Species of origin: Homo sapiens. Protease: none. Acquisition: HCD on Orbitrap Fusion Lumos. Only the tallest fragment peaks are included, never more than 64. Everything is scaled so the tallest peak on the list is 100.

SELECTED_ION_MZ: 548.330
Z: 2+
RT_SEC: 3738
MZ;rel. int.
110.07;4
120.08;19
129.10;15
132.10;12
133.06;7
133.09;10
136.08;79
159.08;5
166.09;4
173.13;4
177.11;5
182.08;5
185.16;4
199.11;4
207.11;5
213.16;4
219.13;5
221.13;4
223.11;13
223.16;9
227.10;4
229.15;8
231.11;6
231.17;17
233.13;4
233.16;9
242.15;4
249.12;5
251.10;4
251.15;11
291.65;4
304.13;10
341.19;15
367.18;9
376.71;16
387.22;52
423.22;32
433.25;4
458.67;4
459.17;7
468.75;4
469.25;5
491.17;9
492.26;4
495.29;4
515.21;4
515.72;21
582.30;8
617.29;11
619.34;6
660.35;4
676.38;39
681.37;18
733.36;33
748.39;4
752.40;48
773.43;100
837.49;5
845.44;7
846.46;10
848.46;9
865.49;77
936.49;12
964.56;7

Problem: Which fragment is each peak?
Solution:
y1 +L 132.10
y2 +V 231.17
b5 582.30
b5 2+ 291.65
b6 +V 681.37
b6 2+ 341.19
b7 +A 752.40
b7 2+ 376.71
b8 +L 865.49
b8 2+ 433.25
b9 +V 964.56
y2-H2O 213.16
b8-NH3 848.46
a8 837.49
int(PNVAL) 495.29

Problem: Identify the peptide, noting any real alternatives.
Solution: KQNPNVALVL [99%]

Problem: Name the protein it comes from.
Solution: Phospholipase ABHD3 (ABHD3, Q8WU67), residues 360 to 369.

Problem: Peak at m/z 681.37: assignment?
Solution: That's b6 at m/z 681.37, in other words the first 6 residues (KQNPNV), charge 1+.